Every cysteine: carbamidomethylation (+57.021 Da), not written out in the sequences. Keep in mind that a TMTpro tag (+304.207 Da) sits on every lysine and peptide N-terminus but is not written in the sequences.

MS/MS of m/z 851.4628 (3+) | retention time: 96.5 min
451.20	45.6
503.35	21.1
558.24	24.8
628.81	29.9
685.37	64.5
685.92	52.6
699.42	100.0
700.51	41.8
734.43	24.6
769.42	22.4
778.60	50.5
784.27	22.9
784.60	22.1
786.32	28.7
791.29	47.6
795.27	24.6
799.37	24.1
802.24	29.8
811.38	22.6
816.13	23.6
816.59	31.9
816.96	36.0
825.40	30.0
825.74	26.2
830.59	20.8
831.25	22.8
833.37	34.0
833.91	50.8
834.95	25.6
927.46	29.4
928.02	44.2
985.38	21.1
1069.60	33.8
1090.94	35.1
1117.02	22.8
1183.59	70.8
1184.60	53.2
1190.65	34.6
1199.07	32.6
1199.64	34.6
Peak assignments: 699.42 is b4 | 1183.59 is y11 | 685.37 is b11++ | 1184.60 is y11 13C | 791.29 is b13++ | 700.51 is b4 13C | 1090.94 is b19++ | 1199.64 is b9 | 628.81 is b10++ | 927.46 is y18++ | 799.37 is y16++ | 503.35 is b2
Top hit: VVPVPCDGAGIDPDALDALVVR
How sure: 60%

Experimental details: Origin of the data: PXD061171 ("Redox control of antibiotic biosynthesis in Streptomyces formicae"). The sample originates from Streptomyces formicae. Conditions of this sample: material: whole-cell biomass; medium: SFM agar; time: 5 days growth. Digestion enzyme: trypsin. The instrument was Orbitrap Eclipse, and the fragmentation method was CID. Fragment tolerance: 0.5 m/z.